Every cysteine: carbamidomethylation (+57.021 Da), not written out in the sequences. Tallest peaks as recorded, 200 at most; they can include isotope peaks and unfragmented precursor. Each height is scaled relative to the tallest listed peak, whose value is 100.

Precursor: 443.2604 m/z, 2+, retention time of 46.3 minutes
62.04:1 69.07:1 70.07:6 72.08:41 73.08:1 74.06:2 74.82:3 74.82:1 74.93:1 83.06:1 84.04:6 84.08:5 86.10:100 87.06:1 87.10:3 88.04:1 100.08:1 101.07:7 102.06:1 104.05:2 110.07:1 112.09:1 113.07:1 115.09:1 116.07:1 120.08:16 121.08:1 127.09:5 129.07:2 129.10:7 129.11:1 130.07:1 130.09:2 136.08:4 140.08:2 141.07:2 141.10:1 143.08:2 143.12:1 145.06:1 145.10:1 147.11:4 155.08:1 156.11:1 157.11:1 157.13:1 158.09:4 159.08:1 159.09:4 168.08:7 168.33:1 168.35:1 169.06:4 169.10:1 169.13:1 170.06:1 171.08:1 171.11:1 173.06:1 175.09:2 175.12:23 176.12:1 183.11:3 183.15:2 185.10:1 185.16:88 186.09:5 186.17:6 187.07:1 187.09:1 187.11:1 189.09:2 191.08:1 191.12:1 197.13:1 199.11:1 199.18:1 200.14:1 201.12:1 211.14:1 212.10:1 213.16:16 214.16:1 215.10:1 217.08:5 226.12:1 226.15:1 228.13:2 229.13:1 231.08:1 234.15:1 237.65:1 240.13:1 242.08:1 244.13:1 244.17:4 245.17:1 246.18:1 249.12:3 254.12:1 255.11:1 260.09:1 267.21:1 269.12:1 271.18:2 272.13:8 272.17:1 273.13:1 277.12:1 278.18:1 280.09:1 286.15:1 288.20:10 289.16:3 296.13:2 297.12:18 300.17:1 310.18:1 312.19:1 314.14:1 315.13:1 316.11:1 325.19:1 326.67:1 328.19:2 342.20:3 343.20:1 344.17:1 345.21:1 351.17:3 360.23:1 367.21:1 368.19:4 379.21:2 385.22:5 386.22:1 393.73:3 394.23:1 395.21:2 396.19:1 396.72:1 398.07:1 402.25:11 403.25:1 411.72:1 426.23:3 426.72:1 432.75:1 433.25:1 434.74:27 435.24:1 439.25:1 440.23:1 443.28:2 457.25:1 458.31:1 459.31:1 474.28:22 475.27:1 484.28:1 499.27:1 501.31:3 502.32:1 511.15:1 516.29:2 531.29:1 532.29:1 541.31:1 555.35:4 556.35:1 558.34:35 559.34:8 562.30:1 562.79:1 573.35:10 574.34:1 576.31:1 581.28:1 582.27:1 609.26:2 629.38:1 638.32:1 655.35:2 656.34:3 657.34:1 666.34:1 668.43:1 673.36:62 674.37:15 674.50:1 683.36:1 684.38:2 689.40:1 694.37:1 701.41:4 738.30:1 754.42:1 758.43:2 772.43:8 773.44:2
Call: LVDGVLNR (confidence 0.99)
Modifications: none
Elemental formula: C38H68N12O12
Protein: Polyribonucleotide nucleotidyltransferase (pnp, D8DXI4)
Fragment matches:
mz,ion
72.08,immonium V
73.08,immonium V isotope
86.10,immonium L/I
87.06,immonium N
87.10,immonium L/I isotope
88.04,immonium D
112.09,immonium R-NH3
129.11,immonium R
145.06,internal DG-CO
157.11,y1-H2O+
158.09,y1-NH3+
173.06,internal DG
175.12,y1+
176.12,y1+ isotope
185.16,a2+
186.17,a2+ isotope
187.11,internal VD-CO
200.14,internal LN-CO
213.16,b2+
214.16,b2+ isotope
215.10,internal VD
228.13,internal LN
289.16,y2+
310.18,b3-H2O+
328.19,b3+
385.22,y3-NH3+
386.22,y3-NH3+ isotope
402.25,y3+
403.25,y3+ isotope
434.74,p-NH3++
435.24,p-NH3++ isotope
501.31,y4+
502.32,y4+ isotope
541.31,y5-NH3+
558.34,y5+
559.34,y5+ isotope
655.35,y6-H2O+
656.34,y6-NH3+
673.36,y6+
674.37,y6+ isotope
754.42,y7-H2O+
772.43,y7+
773.44,y7+ isotope
Apparently also in the isolation window: QGQVWIR (2+), giving b2+ 186.09, y2+ 288.20, b3+ 314.14, y3+ 474.28, y4+ 573.35, y5+ 701.41, y6+ 758.43

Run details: Organism: Segatella baroniae B14. The sample: strain: B14; material: cells; medium: M2-B. Digestion: trypsin. For these measurements the instrument was Q Exactive HF and fragmentation was done by HCD.